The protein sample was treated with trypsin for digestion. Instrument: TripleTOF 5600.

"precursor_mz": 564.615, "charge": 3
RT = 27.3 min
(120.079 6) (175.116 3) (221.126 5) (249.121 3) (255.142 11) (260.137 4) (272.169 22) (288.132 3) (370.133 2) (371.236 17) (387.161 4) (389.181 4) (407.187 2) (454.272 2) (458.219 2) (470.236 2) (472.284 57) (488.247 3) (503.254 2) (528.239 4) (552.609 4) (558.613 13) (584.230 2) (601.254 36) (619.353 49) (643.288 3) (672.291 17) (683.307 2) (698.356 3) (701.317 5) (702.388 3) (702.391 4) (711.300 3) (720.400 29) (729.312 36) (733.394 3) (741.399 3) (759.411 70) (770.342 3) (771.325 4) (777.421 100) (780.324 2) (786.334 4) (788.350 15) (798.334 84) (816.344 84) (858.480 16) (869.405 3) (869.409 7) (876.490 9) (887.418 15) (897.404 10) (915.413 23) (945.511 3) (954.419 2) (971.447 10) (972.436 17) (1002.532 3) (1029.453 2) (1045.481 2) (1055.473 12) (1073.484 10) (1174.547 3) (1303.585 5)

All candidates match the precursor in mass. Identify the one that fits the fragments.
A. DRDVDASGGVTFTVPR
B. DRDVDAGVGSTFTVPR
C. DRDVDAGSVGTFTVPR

C

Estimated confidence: 0.99
Explained peaks: 175.116 is y1, 272.169 is y2, 371.236 is y3, 472.284 is y4, 619.353 is y5, 720.400 is y6, 777.421 is y7, 876.490 is y8, 387.161 is b3, 601.254 is b5, 672.291 is b6, 729.312 is b7, 816.344 is b8, 915.413 is b9, 972.436 is b10, 1073.484 is b11, 255.142 is y2-NH3, 454.272 is y4-H2O, 702.391 is y6-H2O, 759.411 is y7-H2O, 858.480 is y8-H2O, 945.511 is y9-H2O, 1002.532 is y10-H2O, 370.133 is b3-NH3, 584.230 is b5-NH3, 711.300 is b7-H2O, 798.334 is b8-H2O, 897.404 is b9-H2O, 954.419 is b10-H2O, 1055.473 is b11-H2O, 528.239 is b11-H2O++, 1303.585 is b13-H2O, 701.317 is a7, 788.350 is a8, 887.418 is a9, 1045.481 is a11, 558.613 is p-H2O+++, 221.126 is int TF-CO, 249.121 is int TF, 407.187 is int GTFT, 120.079 is Imm-F